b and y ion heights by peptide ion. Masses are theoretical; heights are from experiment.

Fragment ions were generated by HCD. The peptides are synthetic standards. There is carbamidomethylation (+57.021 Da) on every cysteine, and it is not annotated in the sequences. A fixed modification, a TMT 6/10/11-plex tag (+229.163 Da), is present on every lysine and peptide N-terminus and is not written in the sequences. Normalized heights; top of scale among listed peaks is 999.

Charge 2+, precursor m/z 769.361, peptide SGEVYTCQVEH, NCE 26
156.0768 | 579 "y1"
285.1194 | 220 "y2"
384.1878 | 100 "y3"
602.3347 | 110 "b4"
765.3980 | 210 "b5"
866.4457 | 240 "b6"
1026.4763 | 120 "b7"
1154.5349 | 420 "b8"
1253.6034 | 549 "b9"
1382.6460 | 999 "b10"

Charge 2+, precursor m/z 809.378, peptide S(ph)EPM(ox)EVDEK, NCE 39
376.2757 | 470 "y1"
397.1686 | 330 "b1"
505.3183 | 999 "y2"
526.2112 | 120 "b2"
546.7759 | 30 "y7 2+"
620.3453 | 340 "y3"
719.4137 | 320 "y4"
848.4563 | 170 "y5"
1092.5444 | 50 "y7"

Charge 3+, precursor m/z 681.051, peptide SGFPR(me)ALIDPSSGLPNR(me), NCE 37
189.1346 | 80 "y1"
317.2022 | 20 "b1"
374.2237 | 20 "b2"
394.7345 | 30 "b5 2+"
400.2303 | 40 "y3"
421.2299 | 30 "y8 2+"
486.7950 | 20 "b7 2+"
521.2921 | 80 "b3"
543.3371 | 20 "b8 2+"
570.3358 | 20 "y5"
600.8505 | 999 "b9 2+"
649.3770 | 20 "b10 2+"
657.3679 | 20 "y6"
736.4089 | 10 "b12 2+"
744.3999 | 30 "y7"
764.9197 | 90 "b13 2+"
821.4617 | 50 "b14 2+"
841.4526 | 500 "y8"
927.0096 | 10 "b16 2+"
956.4796 | 40 "y9"
1069.5636 | 10 "y10"
1200.6938 | 10 "b9"

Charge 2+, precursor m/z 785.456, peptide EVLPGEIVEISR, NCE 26
175.1190 | 300 "y1"
359.2128 | 400 "b1"
375.2350 | 200 "y3"
458.2812 | 500 "b2"
571.3653 | 999 "b3"
716.4301 | 100 "y6"
854.4821 | 200 "b6"
967.5662 | 100 "b7"
999.5469 | 799 "y9"
1112.6310 | 200 "y10"
1195.6771 | 100 "b9"
1211.6995 | 200 "y11"

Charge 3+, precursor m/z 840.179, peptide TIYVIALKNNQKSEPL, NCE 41
132.1019 | 40 "y1"
229.1547 | 370 "y2"
331.2179 | 999 "b1"
444.3019 | 699 "b2"
607.3653 | 959 "b3"
680.9520 | 90 "b8 2+"
706.4337 | 849 "b4"
737.9735 | 50 "b9 2+"
758.4484 | 80 "y9 2+"
794.9950 | 80 "b10 2+"
802.4872 | 180 "y5"
814.9904 | 30 "y10 2+"
819.5178 | 410 "b5"
850.5090 | 80 "y11 2+"
859.0243 | 80 "b11 2+"
890.5549 | 380 "b6"
907.0510 | 30 "y12 2+"
956.5852 | 40 "y13 2+"
1003.6389 | 150 "b7"
1038.1169 | 50 "y14 2+"
1044.5887 | 80 "y7"
1145.6906 | 30 "b14 2+"
1158.6316 | 130 "y8"
1515.8895 | 30 "y9"

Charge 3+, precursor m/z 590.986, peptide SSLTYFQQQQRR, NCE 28
166.1137 | 20 "y2 2+"
175.1190 | 589 "y1"
294.1722 | 30 "y4 2+"
317.2022 | 100 "b1"
331.2201 | 20 "y2"
358.2015 | 20 "y5 2+"
404.2343 | 240 "b2"
422.2308 | 60 "y6 2+"
459.2786 | 20 "y3"
495.7650 | 40 "y7 2+"
517.3184 | 480 "b3"
577.2967 | 80 "y8 2+"
587.3372 | 40 "y4"
618.3660 | 999 "b4"
627.8206 | 60 "y9 2+"
684.3625 | 50 "y10 2+"
715.3958 | 70 "y5"
727.8786 | 120 "y11 2+"
781.4293 | 749 "b5"
798.9202 | 290 "b11 2+"
843.4543 | 50 "y6"
928.4977 | 270 "b6"
990.5228 | 40 "y7"
1056.5563 | 110 "b7"
1184.6149 | 40 "b8"
1254.6338 | 20 "y9"
1440.7321 | 30 "b10"